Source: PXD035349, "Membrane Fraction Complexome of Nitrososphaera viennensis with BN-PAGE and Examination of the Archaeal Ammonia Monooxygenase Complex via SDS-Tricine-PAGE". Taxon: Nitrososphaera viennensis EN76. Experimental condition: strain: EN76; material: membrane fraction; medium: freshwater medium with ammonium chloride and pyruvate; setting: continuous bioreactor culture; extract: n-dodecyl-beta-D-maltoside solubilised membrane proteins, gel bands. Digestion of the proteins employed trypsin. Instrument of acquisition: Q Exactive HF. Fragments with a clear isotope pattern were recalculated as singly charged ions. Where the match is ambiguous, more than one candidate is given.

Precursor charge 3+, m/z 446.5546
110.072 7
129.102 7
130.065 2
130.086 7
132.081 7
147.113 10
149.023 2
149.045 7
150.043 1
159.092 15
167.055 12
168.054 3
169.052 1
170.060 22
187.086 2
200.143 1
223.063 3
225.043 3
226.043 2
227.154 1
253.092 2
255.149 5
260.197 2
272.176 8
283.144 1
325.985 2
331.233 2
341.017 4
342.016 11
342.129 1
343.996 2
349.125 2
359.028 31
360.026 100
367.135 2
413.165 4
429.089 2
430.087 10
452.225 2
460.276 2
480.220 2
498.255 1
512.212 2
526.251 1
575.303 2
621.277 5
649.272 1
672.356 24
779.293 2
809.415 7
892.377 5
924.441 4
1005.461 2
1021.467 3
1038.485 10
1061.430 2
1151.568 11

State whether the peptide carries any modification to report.
No, none.

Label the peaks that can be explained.
147.11 → y1
260.20 → y2
331.23 → y3
460.28 → y4
575.30 → y5
672.36 → y6
809.42 → y7
924.44 → y8
1038.49 → y9
1151.57 → y10
129.10 → y1-H2O
130.09 → y1-NH3
1021.47 → y9-NH3
512.21 → b4-NH3
649.27 → b5-NH3
1061.43 → b9-NH3
272.18 → a2
342.13 → int. PDE
367.14 → int. NDH
413.17 → int. PDEA
480.22 → int. INDH
526.25 → int. PDEAL
110.07 → H immonium
159.09 → W immonium

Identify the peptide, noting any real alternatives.
WINDHPDEALK (prob. 99%)